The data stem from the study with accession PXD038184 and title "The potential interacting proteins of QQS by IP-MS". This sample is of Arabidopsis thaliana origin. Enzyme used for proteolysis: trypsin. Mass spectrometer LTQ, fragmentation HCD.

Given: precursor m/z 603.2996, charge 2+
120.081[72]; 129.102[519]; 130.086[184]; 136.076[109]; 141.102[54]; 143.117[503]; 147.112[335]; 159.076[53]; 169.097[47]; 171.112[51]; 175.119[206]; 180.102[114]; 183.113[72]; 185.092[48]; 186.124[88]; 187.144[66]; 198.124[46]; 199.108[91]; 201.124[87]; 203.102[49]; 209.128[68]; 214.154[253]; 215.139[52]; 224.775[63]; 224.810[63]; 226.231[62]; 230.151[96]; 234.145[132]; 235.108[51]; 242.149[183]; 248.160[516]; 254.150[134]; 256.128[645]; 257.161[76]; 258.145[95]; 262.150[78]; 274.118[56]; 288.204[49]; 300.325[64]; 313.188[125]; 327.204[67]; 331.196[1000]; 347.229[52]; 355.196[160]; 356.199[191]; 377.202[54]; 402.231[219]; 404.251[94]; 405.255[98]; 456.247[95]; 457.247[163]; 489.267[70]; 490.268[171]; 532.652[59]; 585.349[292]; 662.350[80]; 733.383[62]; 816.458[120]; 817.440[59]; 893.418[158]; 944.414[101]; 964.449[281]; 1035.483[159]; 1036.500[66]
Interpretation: [Carbamidomethyl]-LAAC[Carbamidomethyl]ATAVESR
Assignment confidence: very likely, 85%
Elemental formula: C48H84N16O18S; Theoretical neutral mass: 1204.5870 Da; Precursor error: -2.0 ppm; Observed mass: 1204.585 Da; Residues whose order the peaks leave open: T6-A7, V8-E9
Explained peaks:
120.081[72] <unassigned>; 129.102[519] <unassigned>; 130.086[184] <unassigned>; 136.076[109] <unassigned>; 141.102[54] <unassigned>; 143.117[503] <a1>; 147.112[335] <unassigned>; 159.076[53] <unassigned>; 169.097[47] <unassigned>; 171.112[51] <b1>; 175.119[206] <y1>; 180.102[114] <unassigned>; 183.113[72] <unassigned>; 185.092[48] <unassigned>; 186.124[88] <unassigned>; 187.144[66] <unassigned>; 198.124[46] <unassigned>; 199.108[91] <unassigned>; 201.124[87] <unassigned>; 203.102[49] <unassigned>; 209.128[68] <unassigned>; 214.154[253] <a2>; 215.139[52] <unassigned>; 224.775[63] <unassigned>; 224.810[63] <unassigned>; 226.231[62] <unassigned>; 230.151[96] <unassigned>; 234.145[132] <unassigned>; 235.108[51] <unassigned>; 242.149[183] <b2>; 248.160[516] <unassigned>; 254.150[134] <unassigned>; 256.128[645] <unassigned>; 257.161[76] <unassigned>; 258.145[95] <unassigned>; 262.150[78] <y2>; 274.118[56] <unassigned>; 288.204[49] <unassigned>; 300.325[64] <unassigned>; 313.188[125] <b3>; 327.204[67] <unassigned>; 331.196[1000] <unassigned>; 347.229[52] <unassigned>; 355.196[160] <unassigned>; 356.199[191] <unassigned>; 377.202[54] <unassigned>; 402.231[219] <unassigned>; 404.251[94] <unassigned>; 405.255[98] <unassigned>; 456.247[95] <unassigned>; 457.247[163] <unassigned>; 489.267[70] <unassigned>; 490.268[171] <y4>; 532.652[59] <unassigned>; 585.349[292] <unassigned>; 662.350[80] <y6>; 733.383[62] <y7>; 816.458[120] <unassigned>; 817.440[59] <unassigned>; 893.418[158] <y8>; 944.414[101] <unassigned>; 964.449[281] <y9>; 1035.483[159] <y10>; 1036.500[66] <unassigned>